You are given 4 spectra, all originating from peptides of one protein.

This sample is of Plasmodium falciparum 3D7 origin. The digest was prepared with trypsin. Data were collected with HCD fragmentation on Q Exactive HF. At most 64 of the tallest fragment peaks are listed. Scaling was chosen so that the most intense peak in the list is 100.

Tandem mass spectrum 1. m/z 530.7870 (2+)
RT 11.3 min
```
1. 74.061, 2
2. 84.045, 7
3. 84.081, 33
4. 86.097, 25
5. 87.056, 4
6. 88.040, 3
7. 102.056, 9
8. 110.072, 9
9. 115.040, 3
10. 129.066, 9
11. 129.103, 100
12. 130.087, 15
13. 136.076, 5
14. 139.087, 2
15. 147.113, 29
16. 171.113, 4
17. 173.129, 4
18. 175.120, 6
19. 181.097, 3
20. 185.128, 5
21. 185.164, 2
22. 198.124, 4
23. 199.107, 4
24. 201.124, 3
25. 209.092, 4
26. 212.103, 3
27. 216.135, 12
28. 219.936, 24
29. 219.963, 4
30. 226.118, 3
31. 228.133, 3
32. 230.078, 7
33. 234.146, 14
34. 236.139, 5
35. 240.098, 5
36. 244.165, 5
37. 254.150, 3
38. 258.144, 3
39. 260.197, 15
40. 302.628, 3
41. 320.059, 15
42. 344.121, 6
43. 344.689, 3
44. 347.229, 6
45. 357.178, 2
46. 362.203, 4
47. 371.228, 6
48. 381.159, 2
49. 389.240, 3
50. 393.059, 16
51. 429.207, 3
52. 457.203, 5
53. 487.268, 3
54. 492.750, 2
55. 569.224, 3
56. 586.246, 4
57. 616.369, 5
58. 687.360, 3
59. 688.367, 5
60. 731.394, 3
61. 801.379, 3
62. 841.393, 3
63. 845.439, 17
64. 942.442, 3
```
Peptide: SKNDNIEIK
Probability correct: 0.99
Explained peaks: 129.103 y1-18 | 84.081 immonium K-17 | 147.113 y1 | 86.097 immonium L/I | 845.439 y7 | 260.197 y2 | 130.087 y1-17 | 216.135 b2 | 102.056 immonium E | 84.045 immonium E-18 | 344.121 NDN internal | 371.228 y3-18 | 457.203 NDNI internal | 616.369 y5 | 198.124 b2-18 | 199.107 b2-17 | 87.056 immonium N | 389.240 y3 | 487.268 y8^2+ | 731.394 y6 | 88.040 immonium D | 801.379 b7 | 357.178 NIE internal

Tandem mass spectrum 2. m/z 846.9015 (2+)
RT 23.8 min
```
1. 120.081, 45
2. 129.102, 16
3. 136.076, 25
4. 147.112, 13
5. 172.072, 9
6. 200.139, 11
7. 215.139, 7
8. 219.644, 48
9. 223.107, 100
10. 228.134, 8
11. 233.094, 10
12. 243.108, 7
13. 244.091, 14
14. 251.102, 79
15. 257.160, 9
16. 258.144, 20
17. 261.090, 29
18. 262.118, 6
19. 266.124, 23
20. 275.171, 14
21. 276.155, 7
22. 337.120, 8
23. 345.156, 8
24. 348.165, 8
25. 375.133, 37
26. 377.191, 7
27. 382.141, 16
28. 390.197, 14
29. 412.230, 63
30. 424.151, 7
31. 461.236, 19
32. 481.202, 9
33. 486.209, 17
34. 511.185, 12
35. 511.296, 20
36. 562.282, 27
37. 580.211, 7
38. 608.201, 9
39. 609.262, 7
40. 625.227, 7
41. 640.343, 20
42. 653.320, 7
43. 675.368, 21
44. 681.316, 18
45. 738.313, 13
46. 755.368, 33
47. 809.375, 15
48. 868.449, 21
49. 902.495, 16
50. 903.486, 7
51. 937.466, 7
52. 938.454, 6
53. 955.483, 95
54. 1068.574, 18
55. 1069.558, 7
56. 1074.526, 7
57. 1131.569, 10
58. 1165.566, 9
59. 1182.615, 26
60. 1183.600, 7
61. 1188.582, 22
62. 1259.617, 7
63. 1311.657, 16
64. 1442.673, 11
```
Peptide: SYMENISIDEVHQK
Probability correct: 0.99
Explained peaks: 223.107 a2 | 955.483 y8 | 251.102 b2 | 412.230 y3 | 375.133 MEN internal | 755.368 y6 | 261.090 ME internal | 1182.615 y10 | 136.076 immonium Y | 266.124 HQ internal | 868.449 y7 | 511.296 y4 | 258.144 y2-17 | 640.343 y5 | 1068.574 y9 | 1311.657 y11 | 129.102 y1-18 | 382.141 b3 | 244.091 EN internal | 275.171 y2 | 147.112 y1 | 738.313 b6 | 511.185 b4 | 200.139 NI-28 internal | 233.094 b2-18 | 608.201 b5-17 | 257.160 y2-18 | 481.202 DEVH internal | 228.134 NI internal | 625.227 b5 | 937.466 y8-18 | 424.151 YME internal | 938.454 y8-17

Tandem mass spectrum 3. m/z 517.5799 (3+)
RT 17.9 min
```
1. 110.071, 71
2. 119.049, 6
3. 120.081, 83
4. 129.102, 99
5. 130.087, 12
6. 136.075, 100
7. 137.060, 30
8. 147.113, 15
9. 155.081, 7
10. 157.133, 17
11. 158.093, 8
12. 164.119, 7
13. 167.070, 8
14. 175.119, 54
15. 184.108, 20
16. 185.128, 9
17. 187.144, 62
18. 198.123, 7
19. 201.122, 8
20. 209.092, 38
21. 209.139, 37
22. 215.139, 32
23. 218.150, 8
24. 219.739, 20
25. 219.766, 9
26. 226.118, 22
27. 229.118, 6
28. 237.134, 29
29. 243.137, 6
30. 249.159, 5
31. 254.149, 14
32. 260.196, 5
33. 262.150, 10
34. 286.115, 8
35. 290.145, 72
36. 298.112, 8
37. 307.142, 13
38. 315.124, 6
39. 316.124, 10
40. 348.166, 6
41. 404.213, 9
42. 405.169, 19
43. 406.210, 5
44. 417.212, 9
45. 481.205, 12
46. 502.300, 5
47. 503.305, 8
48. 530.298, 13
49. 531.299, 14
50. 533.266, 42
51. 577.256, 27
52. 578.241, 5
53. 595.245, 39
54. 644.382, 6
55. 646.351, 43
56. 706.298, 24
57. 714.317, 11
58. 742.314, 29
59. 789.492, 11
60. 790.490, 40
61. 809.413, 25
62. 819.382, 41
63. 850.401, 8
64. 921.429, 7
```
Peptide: HVEDNFYIKDDR
Probability correct: 0.99
Explained peaks: 136.075 immonium Y | 120.081 immonium F | 290.145 y2 | 110.071 immonium H | 175.119 y1 | 646.351 y5 | 533.266 y4 | 595.245 b5 | 209.139 a2 | 742.314 b6 | 237.134 b2 | 809.413 y6 | 405.169 y3 | 481.205 b4 | 714.317 a6 | 158.093 y1-17 | 201.122 VE-28 internal | 348.166 b3-18 | 229.118 VE internal

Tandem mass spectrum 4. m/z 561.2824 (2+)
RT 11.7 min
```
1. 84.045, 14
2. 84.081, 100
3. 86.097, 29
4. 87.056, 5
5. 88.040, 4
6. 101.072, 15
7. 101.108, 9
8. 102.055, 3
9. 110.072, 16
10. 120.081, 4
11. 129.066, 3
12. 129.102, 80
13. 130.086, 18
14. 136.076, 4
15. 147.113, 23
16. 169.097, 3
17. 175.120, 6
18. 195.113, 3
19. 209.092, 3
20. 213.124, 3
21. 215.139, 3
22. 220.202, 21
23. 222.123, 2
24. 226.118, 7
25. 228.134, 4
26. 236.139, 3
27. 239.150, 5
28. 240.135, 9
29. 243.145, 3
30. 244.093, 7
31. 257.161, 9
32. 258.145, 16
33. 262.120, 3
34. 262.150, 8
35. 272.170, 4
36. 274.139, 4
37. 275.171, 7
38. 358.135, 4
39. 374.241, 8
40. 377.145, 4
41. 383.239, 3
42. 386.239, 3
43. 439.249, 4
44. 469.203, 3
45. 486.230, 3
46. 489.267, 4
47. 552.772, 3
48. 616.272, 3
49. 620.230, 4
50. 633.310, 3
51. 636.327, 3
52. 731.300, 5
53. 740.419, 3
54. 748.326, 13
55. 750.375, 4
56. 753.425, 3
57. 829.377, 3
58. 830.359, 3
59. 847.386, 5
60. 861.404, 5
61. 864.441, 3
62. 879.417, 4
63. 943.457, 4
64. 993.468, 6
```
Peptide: KNENFDVQK
Probability correct: 0.99
Explained peaks: 84.081 immonium K-17 | 129.102 y1-18 | 147.113 y1 | 130.086 y1-17 | 258.145 y2-17 | 101.072 immonium Q | 84.045 immonium E-18 | 748.326 b6 | 257.161 y2-18 | 101.108 a1 | 374.241 y3 | 226.118 b2-17 | 275.171 y2 | 993.468 y8 | 731.300 b6-17 | 87.056 immonium N | 861.404 y7-18 | 847.386 b7 | 88.040 immonium D | 377.145 NFD internal | 750.375 y6 | 120.081 immonium F | 489.267 y4 | 879.417 y7 | 358.135 NEN internal | 243.145 b2 | 102.055 immonium E | 469.203 b4-17 | 486.230 b4 | 830.359 b7-17 | 636.327 y5 | 829.377 b7-18 | 616.272 b5-17 | 552.772 prec-17^2+

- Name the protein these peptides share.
  Uncharacterized protein (PF3D7_0704300, A0A143ZVW7).